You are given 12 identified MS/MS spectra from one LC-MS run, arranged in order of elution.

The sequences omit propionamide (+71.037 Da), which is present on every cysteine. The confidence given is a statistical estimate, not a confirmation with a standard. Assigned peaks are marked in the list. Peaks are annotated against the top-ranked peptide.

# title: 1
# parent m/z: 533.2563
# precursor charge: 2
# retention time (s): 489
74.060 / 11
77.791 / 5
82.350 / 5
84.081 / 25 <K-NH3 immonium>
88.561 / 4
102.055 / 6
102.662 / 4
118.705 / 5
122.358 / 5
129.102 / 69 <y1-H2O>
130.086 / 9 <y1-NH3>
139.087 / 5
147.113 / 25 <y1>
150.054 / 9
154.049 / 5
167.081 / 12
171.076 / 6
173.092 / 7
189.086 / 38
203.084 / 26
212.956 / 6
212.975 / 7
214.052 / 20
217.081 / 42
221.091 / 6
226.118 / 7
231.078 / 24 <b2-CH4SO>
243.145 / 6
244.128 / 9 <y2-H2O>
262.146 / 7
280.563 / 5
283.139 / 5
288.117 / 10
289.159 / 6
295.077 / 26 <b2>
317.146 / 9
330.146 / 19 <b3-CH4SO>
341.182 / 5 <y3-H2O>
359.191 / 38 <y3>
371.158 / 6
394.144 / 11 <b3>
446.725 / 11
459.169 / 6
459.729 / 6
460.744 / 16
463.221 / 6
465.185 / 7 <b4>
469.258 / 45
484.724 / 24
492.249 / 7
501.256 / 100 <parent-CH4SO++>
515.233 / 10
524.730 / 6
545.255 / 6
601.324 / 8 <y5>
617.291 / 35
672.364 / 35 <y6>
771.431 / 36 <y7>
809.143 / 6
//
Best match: M[Oxidation]M[Oxidation]VANKPDK (0.99)
Precursor mass error: -1.3 ppm

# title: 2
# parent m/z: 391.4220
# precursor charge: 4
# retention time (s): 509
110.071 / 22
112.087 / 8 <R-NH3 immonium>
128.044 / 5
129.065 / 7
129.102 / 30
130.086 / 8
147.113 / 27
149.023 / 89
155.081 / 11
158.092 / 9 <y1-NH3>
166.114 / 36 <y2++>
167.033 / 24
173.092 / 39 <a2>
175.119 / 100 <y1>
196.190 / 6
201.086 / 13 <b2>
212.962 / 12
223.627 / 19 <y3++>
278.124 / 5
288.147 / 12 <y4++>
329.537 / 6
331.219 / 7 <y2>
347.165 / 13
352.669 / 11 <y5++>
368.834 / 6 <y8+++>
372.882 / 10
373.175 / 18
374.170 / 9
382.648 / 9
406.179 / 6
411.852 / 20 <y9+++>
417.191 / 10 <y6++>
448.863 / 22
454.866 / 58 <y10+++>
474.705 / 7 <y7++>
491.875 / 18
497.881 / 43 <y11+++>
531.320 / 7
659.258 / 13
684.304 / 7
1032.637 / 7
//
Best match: AEEERDEEEDRR (0.99)
Precursor mass error: -1.0 ppm

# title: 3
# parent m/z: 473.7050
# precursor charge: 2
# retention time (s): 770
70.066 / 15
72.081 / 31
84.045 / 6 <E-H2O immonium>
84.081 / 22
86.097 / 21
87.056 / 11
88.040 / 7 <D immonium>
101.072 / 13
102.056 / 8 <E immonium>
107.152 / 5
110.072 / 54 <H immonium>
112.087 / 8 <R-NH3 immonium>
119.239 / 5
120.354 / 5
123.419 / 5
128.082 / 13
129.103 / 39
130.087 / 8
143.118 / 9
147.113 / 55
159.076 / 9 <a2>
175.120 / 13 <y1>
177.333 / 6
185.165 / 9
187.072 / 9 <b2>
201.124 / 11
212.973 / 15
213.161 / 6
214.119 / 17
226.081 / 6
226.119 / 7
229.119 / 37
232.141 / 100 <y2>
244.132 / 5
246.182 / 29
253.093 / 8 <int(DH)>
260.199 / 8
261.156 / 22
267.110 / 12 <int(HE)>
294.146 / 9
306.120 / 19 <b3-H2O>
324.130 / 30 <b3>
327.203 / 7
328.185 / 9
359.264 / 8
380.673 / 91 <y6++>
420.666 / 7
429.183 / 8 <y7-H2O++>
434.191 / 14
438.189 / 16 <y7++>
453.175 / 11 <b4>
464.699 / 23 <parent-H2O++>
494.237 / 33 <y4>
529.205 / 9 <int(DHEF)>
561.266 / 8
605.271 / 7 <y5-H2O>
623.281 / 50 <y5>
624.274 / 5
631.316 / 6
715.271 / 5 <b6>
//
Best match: ADHEFDGR (0.99)
Precursor mass error: +1.5 ppm

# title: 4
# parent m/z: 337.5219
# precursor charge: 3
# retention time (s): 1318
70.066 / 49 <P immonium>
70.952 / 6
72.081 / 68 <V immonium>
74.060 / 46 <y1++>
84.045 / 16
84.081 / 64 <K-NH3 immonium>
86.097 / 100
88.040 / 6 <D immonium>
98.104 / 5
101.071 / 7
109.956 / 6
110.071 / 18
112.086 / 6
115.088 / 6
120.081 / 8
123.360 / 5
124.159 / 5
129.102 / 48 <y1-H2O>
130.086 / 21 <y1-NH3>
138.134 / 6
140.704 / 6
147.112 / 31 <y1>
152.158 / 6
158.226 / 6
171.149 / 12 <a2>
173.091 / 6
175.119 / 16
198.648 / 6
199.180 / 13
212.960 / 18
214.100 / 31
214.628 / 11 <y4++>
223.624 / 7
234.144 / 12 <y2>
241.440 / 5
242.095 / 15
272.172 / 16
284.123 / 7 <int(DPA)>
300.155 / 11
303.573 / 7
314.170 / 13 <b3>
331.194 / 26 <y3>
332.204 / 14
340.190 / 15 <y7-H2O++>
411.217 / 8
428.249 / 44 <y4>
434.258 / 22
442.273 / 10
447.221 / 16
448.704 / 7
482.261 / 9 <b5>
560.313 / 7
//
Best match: VVDPATPPSK (0.99)
Precursor mass error: -0.5 ppm

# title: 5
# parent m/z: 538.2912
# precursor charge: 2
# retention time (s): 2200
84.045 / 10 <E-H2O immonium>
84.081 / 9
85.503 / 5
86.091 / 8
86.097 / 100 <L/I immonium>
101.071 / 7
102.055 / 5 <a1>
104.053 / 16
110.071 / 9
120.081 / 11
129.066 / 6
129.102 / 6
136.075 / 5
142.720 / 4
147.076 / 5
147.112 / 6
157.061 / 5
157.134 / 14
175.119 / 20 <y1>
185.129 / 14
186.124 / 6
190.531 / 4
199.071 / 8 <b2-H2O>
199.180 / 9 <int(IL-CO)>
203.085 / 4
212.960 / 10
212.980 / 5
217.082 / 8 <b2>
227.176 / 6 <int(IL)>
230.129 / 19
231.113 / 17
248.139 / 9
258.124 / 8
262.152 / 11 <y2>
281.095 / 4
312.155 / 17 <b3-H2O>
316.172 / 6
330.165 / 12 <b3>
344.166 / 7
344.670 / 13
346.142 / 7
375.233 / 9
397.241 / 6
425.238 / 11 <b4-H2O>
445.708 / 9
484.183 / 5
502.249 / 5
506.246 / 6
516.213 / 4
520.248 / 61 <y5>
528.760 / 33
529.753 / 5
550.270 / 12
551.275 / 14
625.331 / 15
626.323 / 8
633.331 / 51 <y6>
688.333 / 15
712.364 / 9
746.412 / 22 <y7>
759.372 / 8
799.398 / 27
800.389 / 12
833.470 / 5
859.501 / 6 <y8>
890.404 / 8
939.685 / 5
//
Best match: ESILISNGSR (0.99)
Precursor mass error: +0.8 ppm
Probably mixed in: QFSSSYLSR/2 at m/z 537.76, with y3 375.233, y5 625.331, y6 712.364, y7 799.398

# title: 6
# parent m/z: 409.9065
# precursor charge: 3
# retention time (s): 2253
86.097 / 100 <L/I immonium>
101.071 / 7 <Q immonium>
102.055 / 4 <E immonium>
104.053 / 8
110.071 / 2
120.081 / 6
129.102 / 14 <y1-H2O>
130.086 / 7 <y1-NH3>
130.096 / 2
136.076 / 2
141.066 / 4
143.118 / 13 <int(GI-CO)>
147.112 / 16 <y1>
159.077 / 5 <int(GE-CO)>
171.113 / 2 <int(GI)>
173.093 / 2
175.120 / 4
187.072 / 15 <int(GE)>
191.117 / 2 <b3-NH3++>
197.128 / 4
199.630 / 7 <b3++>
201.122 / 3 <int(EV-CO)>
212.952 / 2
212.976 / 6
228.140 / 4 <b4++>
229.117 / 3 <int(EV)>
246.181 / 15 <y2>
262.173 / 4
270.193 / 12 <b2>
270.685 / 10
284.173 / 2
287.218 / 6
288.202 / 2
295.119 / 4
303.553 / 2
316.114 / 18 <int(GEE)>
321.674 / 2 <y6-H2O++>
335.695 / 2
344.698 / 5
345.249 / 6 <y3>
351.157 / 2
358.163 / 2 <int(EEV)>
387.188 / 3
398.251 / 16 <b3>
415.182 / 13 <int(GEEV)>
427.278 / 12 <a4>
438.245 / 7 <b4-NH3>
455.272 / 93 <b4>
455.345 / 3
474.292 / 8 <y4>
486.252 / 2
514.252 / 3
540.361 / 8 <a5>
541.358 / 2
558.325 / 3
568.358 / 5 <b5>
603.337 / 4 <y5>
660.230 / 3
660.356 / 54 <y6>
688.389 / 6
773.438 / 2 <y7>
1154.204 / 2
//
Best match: RLQGIGEEVVK (0.99)
Precursor mass error: -0.5 ppm

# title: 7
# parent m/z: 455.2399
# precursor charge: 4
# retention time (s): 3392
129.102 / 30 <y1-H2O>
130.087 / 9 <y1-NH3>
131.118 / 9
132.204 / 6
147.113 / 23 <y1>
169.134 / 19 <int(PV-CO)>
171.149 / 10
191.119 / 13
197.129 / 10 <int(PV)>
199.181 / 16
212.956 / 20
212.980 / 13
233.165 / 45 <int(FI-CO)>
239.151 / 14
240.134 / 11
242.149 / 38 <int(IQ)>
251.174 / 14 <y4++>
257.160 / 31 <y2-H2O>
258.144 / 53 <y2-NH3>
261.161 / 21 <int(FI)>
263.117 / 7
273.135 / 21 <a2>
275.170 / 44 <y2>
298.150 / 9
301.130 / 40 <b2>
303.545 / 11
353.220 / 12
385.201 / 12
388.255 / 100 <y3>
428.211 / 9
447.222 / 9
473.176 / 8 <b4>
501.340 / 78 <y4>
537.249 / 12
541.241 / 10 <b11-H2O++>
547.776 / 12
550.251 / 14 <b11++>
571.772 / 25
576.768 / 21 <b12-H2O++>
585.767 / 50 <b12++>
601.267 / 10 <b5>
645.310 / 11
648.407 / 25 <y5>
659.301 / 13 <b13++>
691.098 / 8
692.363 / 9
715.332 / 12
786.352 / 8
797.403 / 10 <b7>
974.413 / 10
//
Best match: HYGDKPVGMGGAFIIQK (0.99)
Precursor mass error: +0.6 ppm

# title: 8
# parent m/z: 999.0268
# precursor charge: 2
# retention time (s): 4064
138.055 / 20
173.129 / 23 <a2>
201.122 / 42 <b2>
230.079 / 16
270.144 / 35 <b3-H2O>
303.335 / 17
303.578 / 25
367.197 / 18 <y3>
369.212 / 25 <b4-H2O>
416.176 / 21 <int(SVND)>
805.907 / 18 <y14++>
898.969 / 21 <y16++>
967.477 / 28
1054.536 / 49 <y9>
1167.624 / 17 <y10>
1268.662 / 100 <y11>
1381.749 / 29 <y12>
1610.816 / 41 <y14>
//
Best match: SLSVNDITLSTLKEEGYK (0.90)
Precursor mass error: +1.3 ppm

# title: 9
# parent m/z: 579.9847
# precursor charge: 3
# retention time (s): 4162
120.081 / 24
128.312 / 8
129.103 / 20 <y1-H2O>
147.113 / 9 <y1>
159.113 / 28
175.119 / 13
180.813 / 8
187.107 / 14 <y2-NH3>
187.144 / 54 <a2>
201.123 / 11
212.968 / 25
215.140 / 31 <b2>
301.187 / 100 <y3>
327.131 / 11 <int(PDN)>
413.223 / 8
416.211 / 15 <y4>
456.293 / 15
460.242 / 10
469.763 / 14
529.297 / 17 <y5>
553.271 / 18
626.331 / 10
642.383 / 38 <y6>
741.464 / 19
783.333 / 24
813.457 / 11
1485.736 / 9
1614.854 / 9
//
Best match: TLASAGGPDNLVLLDPGK (0.90)
Precursor mass error: +0.8 ppm

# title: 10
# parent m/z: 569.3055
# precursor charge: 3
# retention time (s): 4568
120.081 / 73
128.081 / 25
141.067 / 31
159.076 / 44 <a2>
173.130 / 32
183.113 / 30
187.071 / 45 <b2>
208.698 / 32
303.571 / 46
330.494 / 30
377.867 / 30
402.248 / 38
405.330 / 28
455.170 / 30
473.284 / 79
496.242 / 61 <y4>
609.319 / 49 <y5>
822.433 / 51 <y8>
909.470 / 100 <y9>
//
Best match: GEVGLLEVSGGVLYADK (0.90)
Precursor mass error: +0.7 ppm

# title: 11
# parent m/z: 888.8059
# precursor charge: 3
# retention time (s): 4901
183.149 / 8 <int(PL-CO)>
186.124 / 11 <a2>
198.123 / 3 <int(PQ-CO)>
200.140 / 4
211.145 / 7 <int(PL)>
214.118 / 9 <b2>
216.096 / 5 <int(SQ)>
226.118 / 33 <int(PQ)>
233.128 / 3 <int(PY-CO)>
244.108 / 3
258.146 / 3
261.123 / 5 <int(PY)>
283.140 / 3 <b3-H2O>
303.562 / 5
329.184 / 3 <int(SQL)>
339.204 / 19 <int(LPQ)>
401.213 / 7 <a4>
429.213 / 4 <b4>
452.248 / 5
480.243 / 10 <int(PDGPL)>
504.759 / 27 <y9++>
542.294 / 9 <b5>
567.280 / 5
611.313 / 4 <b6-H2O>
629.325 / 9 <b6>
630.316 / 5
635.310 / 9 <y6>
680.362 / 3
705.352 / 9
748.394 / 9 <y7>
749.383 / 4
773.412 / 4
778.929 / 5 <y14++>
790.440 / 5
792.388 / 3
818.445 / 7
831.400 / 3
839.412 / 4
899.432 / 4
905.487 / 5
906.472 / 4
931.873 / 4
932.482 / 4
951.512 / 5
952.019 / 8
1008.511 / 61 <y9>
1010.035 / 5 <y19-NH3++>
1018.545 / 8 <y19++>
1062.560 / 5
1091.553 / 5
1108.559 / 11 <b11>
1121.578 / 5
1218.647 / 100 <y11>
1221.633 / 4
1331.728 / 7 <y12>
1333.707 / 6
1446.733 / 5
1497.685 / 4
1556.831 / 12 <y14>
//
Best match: NVSQLSPDGPLPQLPLPYINSSATR (0.90)
Precursor mass error: +1.5 ppm

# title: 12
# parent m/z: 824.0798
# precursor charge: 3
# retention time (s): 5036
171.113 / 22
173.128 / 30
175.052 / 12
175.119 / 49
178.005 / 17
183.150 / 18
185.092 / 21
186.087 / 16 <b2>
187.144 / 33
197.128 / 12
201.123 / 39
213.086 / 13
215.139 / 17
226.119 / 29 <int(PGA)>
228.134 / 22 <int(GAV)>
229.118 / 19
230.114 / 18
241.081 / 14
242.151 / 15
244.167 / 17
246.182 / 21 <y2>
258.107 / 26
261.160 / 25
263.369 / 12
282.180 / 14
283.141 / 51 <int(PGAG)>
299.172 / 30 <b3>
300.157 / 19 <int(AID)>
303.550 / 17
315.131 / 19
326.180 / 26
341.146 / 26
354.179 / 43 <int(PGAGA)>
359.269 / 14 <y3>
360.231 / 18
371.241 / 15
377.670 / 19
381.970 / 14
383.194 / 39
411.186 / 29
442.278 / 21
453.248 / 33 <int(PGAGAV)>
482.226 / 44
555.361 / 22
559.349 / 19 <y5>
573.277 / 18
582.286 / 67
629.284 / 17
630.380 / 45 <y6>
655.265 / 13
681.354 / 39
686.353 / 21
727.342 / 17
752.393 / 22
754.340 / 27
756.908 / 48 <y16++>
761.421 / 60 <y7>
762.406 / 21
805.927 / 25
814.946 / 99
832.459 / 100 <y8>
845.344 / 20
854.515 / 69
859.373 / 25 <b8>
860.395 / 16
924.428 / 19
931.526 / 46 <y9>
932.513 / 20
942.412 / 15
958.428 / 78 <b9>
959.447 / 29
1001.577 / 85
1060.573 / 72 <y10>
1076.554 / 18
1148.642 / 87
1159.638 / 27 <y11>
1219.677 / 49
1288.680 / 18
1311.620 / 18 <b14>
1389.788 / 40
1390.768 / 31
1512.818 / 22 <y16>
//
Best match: NAIDDGCVVPGAGAVEVAMAEALVK (0.99)
Precursor mass error: -2.7 ppm

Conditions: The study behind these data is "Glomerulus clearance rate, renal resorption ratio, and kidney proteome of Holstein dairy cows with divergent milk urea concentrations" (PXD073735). Sample organism: Bos taurus. Protease used: trypsin. The measurements were made on Q Exactive HF.